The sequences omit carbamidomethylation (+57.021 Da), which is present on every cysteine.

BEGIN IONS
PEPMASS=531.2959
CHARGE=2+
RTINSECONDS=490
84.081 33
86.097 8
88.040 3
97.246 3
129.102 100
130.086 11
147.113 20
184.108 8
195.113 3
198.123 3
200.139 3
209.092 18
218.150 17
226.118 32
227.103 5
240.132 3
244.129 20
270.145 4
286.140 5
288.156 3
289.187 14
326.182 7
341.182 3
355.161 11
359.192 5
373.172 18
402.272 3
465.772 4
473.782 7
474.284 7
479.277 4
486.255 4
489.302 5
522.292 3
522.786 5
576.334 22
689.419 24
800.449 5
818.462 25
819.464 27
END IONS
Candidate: DKEISSLAAK
Confidence in the match: very strong
Formula: C45H80N12O17 | Error: +0.8 ppm | Bonds covered: 9 of 9 | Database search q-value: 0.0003 | Precursor neutral mass: 1060.577 Da | Stretches of unproven order: none
Fragment assignments: 129.102 y1-H2O+, 84.081 K-NH3 immonium, 226.118 b2-H2O+, 818.462 y8+, 689.419 y7+, 576.334 y6+, 147.113 y1+, 244.129 b2+, 373.172 b3+, 218.150 y2+, 289.187 y3+, 130.086 y1-NH3+, 355.161 b3-H2O+, 86.097 L/I immonium, 474.284 y9++ isotope, 473.782 y9++, 489.302 y5+, 359.192 internal-SSLA, 800.449 y8-H2O+, 227.103 b2-NH3+, 522.786 p-NH3++, 270.145 internal-ISS-H2O, 486.255 b4+, 88.040 a1+, 288.156 internal-ISS, 522.292 p-H2O++, 200.139 y2-H2O+, 402.272 y4+

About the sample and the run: Recorded for this sample: material: dried whole insect powder. The digest was prepared with trypsin. The data come from Q Exactive HF.